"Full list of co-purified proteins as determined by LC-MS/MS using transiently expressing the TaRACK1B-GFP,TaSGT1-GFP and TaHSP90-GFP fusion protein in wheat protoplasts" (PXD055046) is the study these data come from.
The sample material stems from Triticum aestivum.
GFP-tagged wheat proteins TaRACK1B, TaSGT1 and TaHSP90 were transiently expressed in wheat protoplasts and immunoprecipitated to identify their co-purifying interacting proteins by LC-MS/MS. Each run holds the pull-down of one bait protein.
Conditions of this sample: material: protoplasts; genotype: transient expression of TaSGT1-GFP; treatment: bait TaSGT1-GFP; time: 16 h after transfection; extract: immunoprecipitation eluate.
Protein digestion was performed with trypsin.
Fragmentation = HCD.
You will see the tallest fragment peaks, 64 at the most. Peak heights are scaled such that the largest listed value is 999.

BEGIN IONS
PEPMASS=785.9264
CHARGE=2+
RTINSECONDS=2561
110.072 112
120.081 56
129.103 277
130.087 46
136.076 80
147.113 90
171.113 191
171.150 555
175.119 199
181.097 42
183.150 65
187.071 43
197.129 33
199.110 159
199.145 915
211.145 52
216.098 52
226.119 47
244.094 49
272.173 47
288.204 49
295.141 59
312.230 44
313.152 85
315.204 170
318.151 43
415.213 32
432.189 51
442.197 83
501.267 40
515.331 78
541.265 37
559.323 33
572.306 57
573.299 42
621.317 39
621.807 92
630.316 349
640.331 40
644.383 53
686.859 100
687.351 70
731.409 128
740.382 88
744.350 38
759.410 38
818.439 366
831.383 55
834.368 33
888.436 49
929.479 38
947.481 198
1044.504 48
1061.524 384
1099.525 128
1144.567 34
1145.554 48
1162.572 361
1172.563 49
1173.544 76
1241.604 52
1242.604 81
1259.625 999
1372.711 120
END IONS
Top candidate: VVLPTNESSENLLR
Confidence: 0.99
Molecular formula: C67H115N19O24
Explained intensity: 75%
Backbone bonds with an ion: 10 of 13
Measured neutral mass: 1569.838 Da
Residues whose order the peaks leave open: S9-E10, N11-L12
Identified fragments: 175.12 [y1], 288.20 [y2], 515.33 [y4], 731.41 [y6], 818.44 [y7], 947.48 [y8], 1061.52 [y9], 1162.57 [y10], 1259.63 [y11], 630.32 [y11 2+], 1372.71 [y12], 686.86 [y12 2+], 199.15 [b2], 312.23 [b3], 929.48 [y8-H2O], 1044.50 [y9-NH3], 1144.57 [y10-H2O], 1145.55 [y10-NH3], 1241.60 [y11-H2O], 1242.60 [y11-NH3], 621.32 [y11-H2O 2+], 621.81 [y11-NH3 2+], 171.15 [a2], 171.11 [internal-PT-CO], 181.10 [internal-PT-H2O], 183.15 [internal-LP-CO], 199.11 [internal-PT], 211.15 [internal-LP], 216.10 [internal-TN], 244.09 [internal-NE], 295.14 [internal-PTN-H2O], 313.15 [internal-PTN], 442.20 [internal-PTNE]